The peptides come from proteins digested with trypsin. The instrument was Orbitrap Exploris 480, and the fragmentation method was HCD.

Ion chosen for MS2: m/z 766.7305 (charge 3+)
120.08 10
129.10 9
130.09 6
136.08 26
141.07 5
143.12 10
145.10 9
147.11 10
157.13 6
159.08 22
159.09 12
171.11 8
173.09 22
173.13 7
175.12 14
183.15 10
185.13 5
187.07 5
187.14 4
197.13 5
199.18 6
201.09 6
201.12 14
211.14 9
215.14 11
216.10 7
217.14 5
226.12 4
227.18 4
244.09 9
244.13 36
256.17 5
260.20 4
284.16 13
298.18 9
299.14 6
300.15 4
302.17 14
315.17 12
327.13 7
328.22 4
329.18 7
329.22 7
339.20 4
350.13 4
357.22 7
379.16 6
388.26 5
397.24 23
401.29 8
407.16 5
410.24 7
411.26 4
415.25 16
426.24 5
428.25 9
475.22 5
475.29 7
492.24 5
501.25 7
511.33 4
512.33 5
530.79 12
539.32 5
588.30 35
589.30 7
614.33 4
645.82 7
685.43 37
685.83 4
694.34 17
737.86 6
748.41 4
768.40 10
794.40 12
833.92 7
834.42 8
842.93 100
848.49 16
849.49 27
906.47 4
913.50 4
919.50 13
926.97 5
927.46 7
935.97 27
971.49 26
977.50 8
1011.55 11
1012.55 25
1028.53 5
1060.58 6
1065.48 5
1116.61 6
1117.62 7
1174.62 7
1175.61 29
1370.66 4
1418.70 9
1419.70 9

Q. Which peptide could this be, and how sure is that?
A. TAAIAWPLSPDDATSERDIIR
Reliability: very strong, 99%

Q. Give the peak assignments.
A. 175.12 = y1; 401.29 = y3; 1060.58 = y9; 530.79 = y9++; 588.30 = y10++; 645.82 = y11++; 694.34 = y12++; 737.86 = y13++; 794.40 = y14++; 842.93 = y15++; 935.97 = y16++; 971.49 = y17++; 173.09 = b2; 244.13 = b3; 428.25 = b5; 614.33 = b6; 1370.66 = y12-NH3; 685.83 = y12-NH3++; 833.92 = y15-H2O++; 834.42 = y15-NH3++; 926.97 = y16-H2O++; 927.46 = y16-NH3++; 226.12 = b3-H2O; 339.20 = b4-H2O; 410.24 = b5-H2O; 145.10 = a2; 157.13 = internal AI-CO; 159.08 = internal DA-CO; 173.13 = internal LS-CO; 183.15 = internal PL-CO; 185.13 = internal AI; 187.07 = internal DA; 199.18 = internal II-CO; 201.12 = internal LS; 211.14 = internal PL; 227.18 = internal II; 256.17 = internal AAI; 298.18 = internal PLS; 159.09 = immonium W

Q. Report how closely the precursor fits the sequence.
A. Compared with the calculated m/z (766.7290), the error amounts to +2.0 ppm.

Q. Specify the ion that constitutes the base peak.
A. Ion y15++ is the peak at m/z 842.93: the last 15 residues (PLSPDDATSERDIIR), charge 2+.

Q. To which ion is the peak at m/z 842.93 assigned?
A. The signal at m/z 842.93 is annotated y15++: the last 15 residues (PLSPDDATSERDIIR), charge 2+.